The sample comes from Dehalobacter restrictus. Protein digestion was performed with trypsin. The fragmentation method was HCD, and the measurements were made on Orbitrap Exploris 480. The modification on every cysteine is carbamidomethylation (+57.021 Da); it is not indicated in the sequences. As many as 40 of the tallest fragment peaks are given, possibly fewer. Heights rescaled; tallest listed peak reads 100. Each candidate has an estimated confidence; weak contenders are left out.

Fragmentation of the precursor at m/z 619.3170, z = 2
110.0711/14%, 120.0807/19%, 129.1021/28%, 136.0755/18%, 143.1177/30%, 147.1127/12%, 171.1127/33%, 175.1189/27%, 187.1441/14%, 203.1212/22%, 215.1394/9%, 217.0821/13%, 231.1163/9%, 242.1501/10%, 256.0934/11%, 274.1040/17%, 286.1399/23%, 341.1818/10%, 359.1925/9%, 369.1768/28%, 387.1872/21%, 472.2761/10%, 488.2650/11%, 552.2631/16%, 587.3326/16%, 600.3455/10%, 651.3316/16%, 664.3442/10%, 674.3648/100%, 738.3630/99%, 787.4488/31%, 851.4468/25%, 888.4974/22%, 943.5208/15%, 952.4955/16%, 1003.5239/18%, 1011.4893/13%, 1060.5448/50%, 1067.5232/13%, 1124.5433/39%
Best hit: IGDTISVMVM[Oxidation]R
How sure: low
Other contenders: IGDTISVM[Oxidation]VMR - low
These differ only in where the modification sits.
Peak labels (first sequence): 175.1189 = y1 +R | 552.2631 = y4 +MVM[Oxidation] | 651.3316 = y5 +V | 738.3630 = y6 +S | 851.4468 = y7 +I | 952.4955 = y8 +T | 1067.5232 = y9 +D | 1124.5433 = y10 +G | 171.1127 = b2 +IG | 286.1399 = b3 +D | 387.1872 = b4 +T | 488.2650 = y4-64 | 587.3326 = y5-64 | 674.3648 = y6-64 | 787.4488 = y7-64 | 888.4974 = y8-64 | 1003.5239 = y9-64 | 1060.5448 = y10-64 | 369.1768 = b4-18 | 143.1177 = a2 | 359.1925 = a4 | 187.1441 = internal TI-28 | 203.1212 = internal VM-28 | 215.1394 = internal TI | 217.0821 = internal DT | 231.1163 = internal VM | 256.0934 = internal GDT-18 | 274.1040 = internal GDT